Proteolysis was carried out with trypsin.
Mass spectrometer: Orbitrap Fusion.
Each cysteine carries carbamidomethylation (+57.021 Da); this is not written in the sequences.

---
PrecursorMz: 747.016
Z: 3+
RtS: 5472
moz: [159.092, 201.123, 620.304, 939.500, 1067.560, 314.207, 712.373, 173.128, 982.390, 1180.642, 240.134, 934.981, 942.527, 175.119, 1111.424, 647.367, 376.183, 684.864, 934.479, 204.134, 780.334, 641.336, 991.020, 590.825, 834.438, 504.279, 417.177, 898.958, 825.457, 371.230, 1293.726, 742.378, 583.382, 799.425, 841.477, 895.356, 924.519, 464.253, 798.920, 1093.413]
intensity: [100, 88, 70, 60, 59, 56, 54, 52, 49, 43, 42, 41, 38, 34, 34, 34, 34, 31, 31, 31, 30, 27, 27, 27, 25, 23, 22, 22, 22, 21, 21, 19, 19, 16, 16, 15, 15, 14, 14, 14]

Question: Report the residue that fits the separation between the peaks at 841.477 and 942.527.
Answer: The gap comes to 101.050. The residue that fits is threonine (T), residue mass 101.048.

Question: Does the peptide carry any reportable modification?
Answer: No modification to report.

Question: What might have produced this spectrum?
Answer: {"KLVEISGNTWESDCPFGDGK": "99%"}

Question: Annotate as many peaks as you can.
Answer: {"imm(W)": 159.092, "y2": 204.134, "y4": 376.183, "internal-TWE": 417.177, "b5": 583.382, "y6": 620.304, "y7": 780.334, "b8": 841.477, "y8": 895.356, "b9-H2O": 924.519, "b9": 942.527, "y9": 982.390}
Probably co-isolated: TVILQNIAHSIER, 2+, precursor 747.43. Ions: y1 175.119, b2 201.123, b3 314.207, y4 504.279, y5 641.336, y6 712.373, y7 825.457, y8 939.500, y9 1067.560, y10 1180.642, y11 1293.726